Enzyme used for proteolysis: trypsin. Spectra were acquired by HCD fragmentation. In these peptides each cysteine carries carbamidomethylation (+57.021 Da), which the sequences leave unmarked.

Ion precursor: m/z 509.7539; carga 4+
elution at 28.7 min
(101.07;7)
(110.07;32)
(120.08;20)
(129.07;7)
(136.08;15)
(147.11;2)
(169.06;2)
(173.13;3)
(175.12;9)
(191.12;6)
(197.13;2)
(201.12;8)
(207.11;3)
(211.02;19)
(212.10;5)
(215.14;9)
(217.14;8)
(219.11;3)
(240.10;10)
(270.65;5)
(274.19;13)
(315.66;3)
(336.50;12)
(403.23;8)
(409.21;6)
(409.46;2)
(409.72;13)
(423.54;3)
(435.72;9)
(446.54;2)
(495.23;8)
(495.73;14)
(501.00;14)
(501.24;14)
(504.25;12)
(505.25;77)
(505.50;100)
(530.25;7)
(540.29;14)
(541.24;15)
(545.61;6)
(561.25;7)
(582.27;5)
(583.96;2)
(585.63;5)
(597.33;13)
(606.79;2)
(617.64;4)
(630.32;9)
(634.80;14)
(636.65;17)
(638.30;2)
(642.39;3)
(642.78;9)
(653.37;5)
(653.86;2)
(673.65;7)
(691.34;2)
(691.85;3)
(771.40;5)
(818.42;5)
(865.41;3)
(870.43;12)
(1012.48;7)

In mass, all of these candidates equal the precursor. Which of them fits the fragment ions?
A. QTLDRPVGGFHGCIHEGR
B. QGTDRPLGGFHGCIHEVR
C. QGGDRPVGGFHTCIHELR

Choice B, QGTDRPLGGFHGCIHEVR. Tally of matched b and y ions: 2 for A, 17 for B and 4 for C.

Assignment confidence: 0.99
Annotated peaks: {"a1": 101.07, "immonium H": 110.07, "immonium F": 120.08, "b2-NH3": 169.06, "y1": 175.12, "y4++": 270.65, "y2": 274.19, "y8+++": 336.50, "y3": 403.23, "y11+++": 423.54, "y7++": 435.72, "y8-NH3++": 495.73, "y8++": 504.25, "precursor-H2O++++": 505.25, "precursor-NH3++++": 505.50, "y4": 540.29, "b5-NH3": 541.24, "y14+++": 545.61, "y15+++": 583.96, "y16+++": 617.64, "y11++": 634.80, "y17+++": 636.65, "y5": 653.37, "y12++": 691.34, "y12++ isotope": 691.85, "b9-NH3": 865.41, "y7": 870.43, "b10-NH3": 1012.48}